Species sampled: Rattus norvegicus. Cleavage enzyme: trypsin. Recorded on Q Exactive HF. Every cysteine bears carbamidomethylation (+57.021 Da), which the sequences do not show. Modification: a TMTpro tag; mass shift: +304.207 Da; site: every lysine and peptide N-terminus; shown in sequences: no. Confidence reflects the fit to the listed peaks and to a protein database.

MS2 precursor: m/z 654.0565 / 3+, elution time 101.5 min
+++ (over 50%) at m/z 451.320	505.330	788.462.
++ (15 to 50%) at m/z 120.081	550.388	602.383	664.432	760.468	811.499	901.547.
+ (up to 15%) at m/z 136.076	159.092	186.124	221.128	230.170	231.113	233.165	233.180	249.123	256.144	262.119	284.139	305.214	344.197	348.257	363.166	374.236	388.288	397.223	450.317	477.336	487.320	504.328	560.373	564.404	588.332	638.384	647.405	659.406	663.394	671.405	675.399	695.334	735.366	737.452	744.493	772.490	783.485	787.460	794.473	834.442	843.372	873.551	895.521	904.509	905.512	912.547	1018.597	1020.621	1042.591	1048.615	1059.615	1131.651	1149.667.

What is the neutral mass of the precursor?
From (m/z − 1.00728) × 3 we get 1959.148 Da.

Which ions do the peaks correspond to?
451.320 [y1 +K]; 550.388 [y2 +V]; 664.432 [y3 +N]; 811.499 [y4 +F]; 912.547 [y5 +T]; 1059.615 [y6 +F]; 505.330 [b2 +SL]; 602.383 [b3 +P]; 788.462 [b4 +W]; 901.547 [b5 +L]; 1048.615 [b6 +F]; 1149.667 [b7 +T]; 647.405 [y3-NH3]; 794.473 [y4-NH3]; 895.521 [y5-NH3]; 1042.591 [y6-NH3]; 487.320 [b2-H2O]; 1131.651 [b7-H2O]; 477.336 [a2]; 760.468 [a4]; 873.551 [a5]; 1020.621 [a6]; 221.128 [internal FT-CO]; 231.113 [internal FT-H2O]; 249.123 [internal FT]; 256.144 [internal PW-CO]; 262.119 [internal FN]; 284.139 [internal PW]; 363.166 [internal TFN]; 397.223 [internal LPW]; 120.081 [immonium F]; 159.092 [immonium W]; 305.214 [whole tag]

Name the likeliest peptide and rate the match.
SLPWLFTFNVK
ID confidence: 0.99

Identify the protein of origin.
Erythrocyte membrane protein band 4.1-like 2 (Epb41l2, A0A0G2K162), residues 280 to 290.